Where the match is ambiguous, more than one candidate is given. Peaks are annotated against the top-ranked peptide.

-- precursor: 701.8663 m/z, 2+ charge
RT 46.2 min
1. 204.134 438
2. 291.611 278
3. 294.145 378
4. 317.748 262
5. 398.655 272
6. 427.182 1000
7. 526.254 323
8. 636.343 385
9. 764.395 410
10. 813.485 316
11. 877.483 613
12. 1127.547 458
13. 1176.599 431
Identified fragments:
y2: 204.134
b3-H2O: 294.145
b4: 427.182
b5: 526.254
y6: 636.343
y7: 764.395
y8-CH4SO: 813.485
y8: 877.483
Interpretation: (-17.03)-QTVDVIQM(+15.99)TLAGK (prob. 90%)
Modified residues: cyclisation to pyroglutamate on the N-terminus and oxidation on M8
Formula: C60H103N15O21S
Monoisotopic mass: 1401.7174 Da
Precursor error: +0.5 ppm
Source protein: Acetylglutamate kinase (argB, P59297)
Residues: 82-94
Species: Chlorobaculum tepidum
Observed mass: 1401.718 Da
Order taken from the database: Q1-D4, M8-A11, G12-K13

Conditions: The sample material stems from Chlorobaculum tepidum TLS. Sample details: material: extracellular sulfur globules; time: 20 hours post incubation. Digested with trypsin. MS2 fragmentation method: HCD.